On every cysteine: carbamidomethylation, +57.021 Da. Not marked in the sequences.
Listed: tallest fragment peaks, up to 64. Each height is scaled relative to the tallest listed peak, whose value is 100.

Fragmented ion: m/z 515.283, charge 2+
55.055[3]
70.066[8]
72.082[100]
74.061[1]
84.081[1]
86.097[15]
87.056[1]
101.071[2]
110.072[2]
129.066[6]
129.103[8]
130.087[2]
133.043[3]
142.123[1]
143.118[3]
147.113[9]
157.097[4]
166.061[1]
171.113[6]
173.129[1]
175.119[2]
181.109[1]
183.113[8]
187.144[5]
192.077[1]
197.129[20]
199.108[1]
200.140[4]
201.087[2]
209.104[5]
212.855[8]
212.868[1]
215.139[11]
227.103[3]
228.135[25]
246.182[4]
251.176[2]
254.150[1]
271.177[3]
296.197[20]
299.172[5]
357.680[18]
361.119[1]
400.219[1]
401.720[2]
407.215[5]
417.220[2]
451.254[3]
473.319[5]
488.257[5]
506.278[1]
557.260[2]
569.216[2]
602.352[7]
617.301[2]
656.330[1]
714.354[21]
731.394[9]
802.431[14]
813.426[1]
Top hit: AGVAEENIVK, 99%
Modifications: none
Bonds covered: 7 of 9
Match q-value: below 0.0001
Protein match: Saccharopine dehydrogenase [NAD(+), L-lysine-forming] (CNAG_06849, J9VJI8)
Taxon: Cryptococcus neoformans
Assigned peaks: V immonium = 72.082; K-NH3 immonium = 84.081; L/I immonium = 86.097; N immonium = 87.056; a(2) = 101.071; b(2) = 129.066; y(1)-H2O = 129.103; y(1)-NH3 = 130.087; VA-CO internal = 143.118; y(1) = 147.113; GV internal = 157.097; VA internal = 171.113; a(3) = 200.140; AE internal = 201.087; b(3) = 228.135; y(2) = 246.182; a(4) = 271.177; b(4) = 299.172; y(7)++ = 401.720; y(8)++ = 451.254; prec-H2O++ = 506.278; b(6) = 557.260; y(5) = 602.352; y(6) = 731.394; y(7) = 802.431

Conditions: The specimen is from Cryptococcus neoformans VNI. Enzymatic digestion was performed using trypsin. The peptides were measured on Q Exactive HF.